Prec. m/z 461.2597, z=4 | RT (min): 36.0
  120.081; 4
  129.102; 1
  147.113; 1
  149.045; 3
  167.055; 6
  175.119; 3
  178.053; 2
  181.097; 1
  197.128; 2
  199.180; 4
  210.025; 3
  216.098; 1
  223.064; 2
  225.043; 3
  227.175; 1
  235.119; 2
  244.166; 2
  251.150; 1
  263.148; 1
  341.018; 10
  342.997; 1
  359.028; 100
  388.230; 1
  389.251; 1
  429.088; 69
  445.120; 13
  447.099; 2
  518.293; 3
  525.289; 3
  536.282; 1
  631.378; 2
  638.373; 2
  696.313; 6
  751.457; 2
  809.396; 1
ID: IPHVQGMSQILIHVNR, fairly confident
Mods: none | Formula: C81H136N26O21S | Calculated monoisotopic mass: 1841.0094 Da | Mass error: +0.2 ppm | Share of listed intensity explained: 5% | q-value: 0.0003 | Organism: Homo sapiens | Order not shown by the fragments: I1-I10, V14-N15
Ion assignments:
175.119  y1
263.148  y4 2+
388.230  y3
525.289  y4
638.373  y5
751.457  y6

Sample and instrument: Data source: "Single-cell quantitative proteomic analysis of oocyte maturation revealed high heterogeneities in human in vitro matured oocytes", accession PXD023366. Species: Homo sapiens. Conditions of this sample: material: oocyte (single cell); time: germinal vesicle stage; treatment: none (immature). Protease for the digest: trypsin. The instrument in this experiment was Q Exactive HF; ions were fragmented by HCD.